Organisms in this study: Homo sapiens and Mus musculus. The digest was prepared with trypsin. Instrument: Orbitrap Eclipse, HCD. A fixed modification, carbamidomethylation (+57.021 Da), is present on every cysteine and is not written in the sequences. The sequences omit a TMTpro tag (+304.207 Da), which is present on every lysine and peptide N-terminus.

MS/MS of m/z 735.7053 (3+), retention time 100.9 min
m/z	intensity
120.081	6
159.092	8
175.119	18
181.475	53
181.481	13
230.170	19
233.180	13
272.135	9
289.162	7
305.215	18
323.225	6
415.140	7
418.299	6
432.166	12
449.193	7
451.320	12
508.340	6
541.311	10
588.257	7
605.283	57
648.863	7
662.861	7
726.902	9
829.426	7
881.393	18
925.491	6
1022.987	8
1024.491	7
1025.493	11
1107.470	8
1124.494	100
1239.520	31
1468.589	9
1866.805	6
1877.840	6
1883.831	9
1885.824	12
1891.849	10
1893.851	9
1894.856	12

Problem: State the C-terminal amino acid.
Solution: Arginine (R)

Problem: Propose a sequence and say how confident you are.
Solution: KNDDGWFEGVCNR (near certain, 99%)

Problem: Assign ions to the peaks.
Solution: F immonium 120.081 | W immonium 159.092 | y1 175.119 | y2-NH3 272.135 | y2 289.162 | tag ion 305.215 | y3-NH3 432.166 | y3 449.193 | b4++ 541.311 | y5-NH3 588.257 | y5 605.283 | b6++ 662.861 | b9++ 829.426 | y7 881.393 | y9-NH3 1107.470 | y9 1124.494 | y10 1239.520 | y12 1468.589

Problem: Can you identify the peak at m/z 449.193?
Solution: You are looking at y3 at m/z 449.193, which corresponds to the last 3 residues (CNR), charge 1+.